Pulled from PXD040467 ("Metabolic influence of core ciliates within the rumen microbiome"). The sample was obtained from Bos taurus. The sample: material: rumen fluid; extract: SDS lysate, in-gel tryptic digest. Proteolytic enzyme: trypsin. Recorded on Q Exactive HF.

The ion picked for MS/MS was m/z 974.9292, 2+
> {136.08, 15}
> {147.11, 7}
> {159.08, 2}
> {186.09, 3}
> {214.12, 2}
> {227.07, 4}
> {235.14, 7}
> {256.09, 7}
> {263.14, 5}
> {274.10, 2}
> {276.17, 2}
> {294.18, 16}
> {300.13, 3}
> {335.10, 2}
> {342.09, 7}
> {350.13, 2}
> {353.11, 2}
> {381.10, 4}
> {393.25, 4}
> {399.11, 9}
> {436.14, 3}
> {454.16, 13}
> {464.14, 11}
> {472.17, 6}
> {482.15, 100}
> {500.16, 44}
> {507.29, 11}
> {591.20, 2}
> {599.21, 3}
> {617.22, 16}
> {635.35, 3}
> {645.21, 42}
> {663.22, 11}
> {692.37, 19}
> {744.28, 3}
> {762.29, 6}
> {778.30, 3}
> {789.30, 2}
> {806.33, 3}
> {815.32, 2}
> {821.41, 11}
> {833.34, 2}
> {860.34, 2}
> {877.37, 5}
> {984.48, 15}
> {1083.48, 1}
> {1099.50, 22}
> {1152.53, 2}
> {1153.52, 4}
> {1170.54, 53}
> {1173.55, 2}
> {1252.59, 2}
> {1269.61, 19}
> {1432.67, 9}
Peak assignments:
- imm Y, 136.08
- y1, 147.11
- int(GT), 159.08
- int(GQ), 186.09
- int(NV), 214.12
- b2-NH3, 227.07
- int(YV-CO), 235.14
- int(DGT-H2O), 256.09
- int(YV), 263.14
- int(DGT), 274.10
- y2-H2O, 276.17
- y2, 294.18
- int(GQN), 300.13
- b3-NH3, 342.09
- int(ADY), 350.13
- y3, 393.25
- b4-NH3, 399.11
- b5-NH3, 500.16
- y4, 507.29
- y5, 635.35
- b6-NH3, 663.22
- y6, 692.37
- b7-NH3, 762.29
- y7, 821.41
- b8-NH3, 833.34
- y8, 984.48
- y9, 1099.50
- y10-H2O, 1152.53
- y10-NH3, 1153.52
- y10, 1170.54
- y11-NH3, 1252.59
- y11, 1269.61
- y12, 1432.67
Best match: QDDGTYVADYEGQNVFK (confident)
Mods: none
Elemental formula: C85H121N21O32
Theoretical neutral mass: 1947.8487 Da
Matched intensity: 60%
Neutral mass: 1947.844 Da
Order not shown by the fragments: Q1-T5